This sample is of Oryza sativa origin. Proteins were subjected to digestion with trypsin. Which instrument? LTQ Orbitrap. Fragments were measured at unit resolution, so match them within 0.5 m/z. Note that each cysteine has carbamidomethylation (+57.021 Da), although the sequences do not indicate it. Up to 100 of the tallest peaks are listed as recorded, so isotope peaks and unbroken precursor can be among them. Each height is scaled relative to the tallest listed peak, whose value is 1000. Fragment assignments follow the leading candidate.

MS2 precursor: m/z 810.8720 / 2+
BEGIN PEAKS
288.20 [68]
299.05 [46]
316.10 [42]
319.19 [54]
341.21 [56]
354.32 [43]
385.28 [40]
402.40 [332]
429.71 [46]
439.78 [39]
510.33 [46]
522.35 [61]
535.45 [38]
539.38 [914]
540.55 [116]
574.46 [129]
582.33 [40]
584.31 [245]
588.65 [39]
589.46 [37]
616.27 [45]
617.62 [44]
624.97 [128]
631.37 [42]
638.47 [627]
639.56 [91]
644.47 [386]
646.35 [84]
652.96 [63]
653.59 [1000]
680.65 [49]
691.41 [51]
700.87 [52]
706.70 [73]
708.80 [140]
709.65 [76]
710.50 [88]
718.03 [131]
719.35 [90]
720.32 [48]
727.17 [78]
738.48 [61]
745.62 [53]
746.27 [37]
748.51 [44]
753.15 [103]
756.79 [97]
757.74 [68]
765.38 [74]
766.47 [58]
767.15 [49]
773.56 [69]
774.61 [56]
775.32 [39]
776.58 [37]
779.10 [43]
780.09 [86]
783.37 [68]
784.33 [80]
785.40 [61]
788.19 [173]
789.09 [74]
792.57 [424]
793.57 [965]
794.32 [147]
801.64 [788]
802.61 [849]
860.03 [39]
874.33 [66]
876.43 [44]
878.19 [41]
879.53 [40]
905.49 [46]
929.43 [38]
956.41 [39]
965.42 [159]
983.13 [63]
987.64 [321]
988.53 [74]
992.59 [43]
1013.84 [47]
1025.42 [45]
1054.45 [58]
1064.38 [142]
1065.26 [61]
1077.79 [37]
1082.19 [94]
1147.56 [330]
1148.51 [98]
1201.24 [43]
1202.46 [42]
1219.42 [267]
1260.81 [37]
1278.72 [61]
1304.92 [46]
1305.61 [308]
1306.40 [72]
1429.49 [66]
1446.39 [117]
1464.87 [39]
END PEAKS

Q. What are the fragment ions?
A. 402.40 -> y3 +NLR, 539.38 -> y4 +H, 638.47 -> y5 +V, 801.64 -> y6 +Y, 987.64 -> y7 +W, 1147.56 -> y8 +C, 574.46 -> y8 2+, 624.97 -> y9 2+ +T, 1305.61 -> y10 +G, 653.59 -> y10 2+, 718.03 -> y11 2+ +E, 316.10 -> b2 +WE, 1219.42 -> b9, 385.28 -> y3-NH3, 522.35 -> y4-NH3, 616.27 -> b5-H2O, 965.42 -> b7-H2O, 1064.38 -> b8-H2O, 540.55 -> y4 M+1, 639.56 -> y5 M+1, 988.53 -> y7 M+1, 1065.26 -> b8-H2O M+1, 1148.51 -> y8 M+1

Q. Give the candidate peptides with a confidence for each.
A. {"WEGTCWYVHNLR": 0.99}

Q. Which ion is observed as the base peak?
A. The peak at m/z 653.59 is the ion y10 2+, which here means the last 10 residues (GTCWYVHNLR), charge 2+.

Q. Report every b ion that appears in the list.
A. b2 and b9.

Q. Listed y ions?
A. y3, y4, y5, y6, y7, y8, y9, y10 and y11.

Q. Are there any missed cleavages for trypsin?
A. No.